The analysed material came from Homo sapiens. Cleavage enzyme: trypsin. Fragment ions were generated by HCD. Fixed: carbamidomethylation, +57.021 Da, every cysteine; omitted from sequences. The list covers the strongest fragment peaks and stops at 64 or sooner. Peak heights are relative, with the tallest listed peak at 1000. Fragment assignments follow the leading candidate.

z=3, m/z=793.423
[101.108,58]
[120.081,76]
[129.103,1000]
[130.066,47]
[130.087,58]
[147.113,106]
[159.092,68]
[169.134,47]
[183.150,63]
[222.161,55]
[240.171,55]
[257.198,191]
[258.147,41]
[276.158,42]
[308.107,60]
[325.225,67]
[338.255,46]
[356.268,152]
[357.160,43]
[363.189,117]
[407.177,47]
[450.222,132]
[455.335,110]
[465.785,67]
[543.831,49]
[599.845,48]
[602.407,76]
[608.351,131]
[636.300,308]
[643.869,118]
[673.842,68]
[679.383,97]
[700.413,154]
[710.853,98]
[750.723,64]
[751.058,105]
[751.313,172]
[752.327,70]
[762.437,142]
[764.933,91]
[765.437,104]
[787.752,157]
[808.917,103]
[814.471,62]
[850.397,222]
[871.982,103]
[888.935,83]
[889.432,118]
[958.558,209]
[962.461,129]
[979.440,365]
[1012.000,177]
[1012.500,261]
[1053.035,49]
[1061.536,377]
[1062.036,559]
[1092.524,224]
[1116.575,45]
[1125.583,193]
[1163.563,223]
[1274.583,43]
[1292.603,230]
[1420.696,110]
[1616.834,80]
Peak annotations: 101.108 is a1, 120.081 is imm(F), 129.103 is b2 2+, 130.087 is y1-NH3, 147.113 is y1, 159.092 is imm(W), 240.171 is b2-NH3, 257.198 is b2, 258.147 is y2-H2O, 276.158 is y2, 308.107 is internal FC, 325.225 is internal PVK, 338.255 is b3-H2O, 356.268 is b3, 357.160 is internal CPV, 363.189 is y3, 407.177 is internal VFC, 450.222 is y4, 455.335 is b4, 543.831 is b9 2+, 599.845 is b10-NH3 2+, 602.407 is b5, 608.351 is b10 2+, 636.300 is y5, 643.869 is b11 2+, 700.413 is b12 2+, 710.853 is y12 2+, 750.723 is y19 3+, 751.058 is y19 3+ isotope, 762.437 is b6, 764.933 is b13 2+, 765.437 is b13 2+ isotope, 787.752 is precursor-NH3 3+, 808.917 is y14 2+, 814.471 is b14 2+, 850.397 is y7, 871.982 is b15 2+, 888.935 is y15 2+, 889.432 is y15 2+ isotope, 958.558 is b8, 962.461 is y16 2+, 979.440 is y8, 1012.000 is y17 2+, 1012.500 is y17 2+ isotope, 1061.536 is y18 2+, 1062.036 is y18 2+ isotope, 1092.524 is y9, 1116.575 is b19 2+, 1125.583 is y19 2+, 1163.563 is y10, 1274.583 is y11-H2O, 1292.603 is y11, 1420.696 is y12, 1616.834 is y14
Likeliest peptide: KKVVFCPVKEALEVDWSSEK
How sure: 99%
Share of listed intensity explained: 92% | From protein: SUMO-activating enzyme subunit 1 (SAE1, Q9UBE0) | Observed mass: 2377.247 Da | Stretches of unproven order: P7-V8